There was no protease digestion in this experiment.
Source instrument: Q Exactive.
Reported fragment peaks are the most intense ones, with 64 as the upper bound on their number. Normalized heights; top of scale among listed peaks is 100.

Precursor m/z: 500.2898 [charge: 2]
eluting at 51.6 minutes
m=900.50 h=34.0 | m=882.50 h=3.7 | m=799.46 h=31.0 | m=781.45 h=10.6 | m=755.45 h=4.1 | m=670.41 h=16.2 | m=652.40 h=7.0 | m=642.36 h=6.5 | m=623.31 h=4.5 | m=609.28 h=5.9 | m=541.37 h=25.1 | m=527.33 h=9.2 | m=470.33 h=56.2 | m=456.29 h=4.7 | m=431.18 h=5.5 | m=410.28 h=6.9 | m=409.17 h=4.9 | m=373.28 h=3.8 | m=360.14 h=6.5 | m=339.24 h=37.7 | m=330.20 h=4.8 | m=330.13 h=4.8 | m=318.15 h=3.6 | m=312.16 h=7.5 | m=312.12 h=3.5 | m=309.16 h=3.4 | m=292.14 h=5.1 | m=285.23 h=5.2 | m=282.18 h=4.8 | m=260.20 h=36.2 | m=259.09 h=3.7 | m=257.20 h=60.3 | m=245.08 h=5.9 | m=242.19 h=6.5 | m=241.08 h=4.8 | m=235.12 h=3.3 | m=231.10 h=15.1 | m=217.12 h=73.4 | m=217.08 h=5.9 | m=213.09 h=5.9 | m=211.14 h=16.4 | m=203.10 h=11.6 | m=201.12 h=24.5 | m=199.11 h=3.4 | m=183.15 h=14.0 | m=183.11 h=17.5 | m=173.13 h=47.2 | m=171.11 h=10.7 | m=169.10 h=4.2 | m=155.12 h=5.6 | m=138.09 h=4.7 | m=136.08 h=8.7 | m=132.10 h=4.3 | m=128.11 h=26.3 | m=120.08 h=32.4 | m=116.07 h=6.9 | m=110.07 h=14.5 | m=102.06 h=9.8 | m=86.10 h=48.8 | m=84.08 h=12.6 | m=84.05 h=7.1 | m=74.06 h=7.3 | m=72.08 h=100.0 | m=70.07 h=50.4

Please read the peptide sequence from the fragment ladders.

The precursor, m/z 500.2898 with charge state 2+, has neutral mass 998.565 Da.

y ladder as read from the C-terminus, with water plus a proton (19.018) as the base:
y1 132.10: +113.08 = L/I
y2 260.20: +128.10 = K
y3 373.28: +113.08 = L/I
y4 470.33: +97.05 = P
y5 541.37: +71.04 = A
y6 670.41: +129.04 = E
y7 799.46: +129.05 = E
y8 900.50: +101.04 = T
The last y ion falls 99.07 short of MH+, which corresponds to V

The match is the peptide VTEEAPLKL. Its calculated mass is 998.565 Da. The steps do not tell L from I, so the letters chosen there are not shown by the ladders.

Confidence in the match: very strong
Assigned peaks:
72.08 → immonium V
470.33 → y4+
70.07 → immonium P
86.10 → immonium L/I
173.13 → a2+
339.24 → int PLK
260.20 → y2+
900.50 → y8+
799.46 → y7+
541.37 → y5+
201.12 → b2+
183.11 → b2-H2O+
211.14 → int PL
670.41 → y6+
231.10 → int TE
183.15 → int PL-CO
84.08 → immonium K-NH3
203.10 → int TE-CO
781.45 → y7-H2O+
102.06 → immonium E
312.16 → b3-H2O+
74.06 → immonium T
84.05 → immonium E-H2O
652.40 → y6-H2O+
410.28 → int APLK
242.19 → y2-H2O+
360.14 → int TEE
213.09 → int TE-H2O
431.18 → int TEEA
330.13 → int EEA
241.08 → int EE-H2O
282.18 → int APL
132.10 → y1+
169.10 → int AP
373.28 → y3+
882.50 → y8-H2O+
259.09 → int EE
312.12 → int EEA-H2O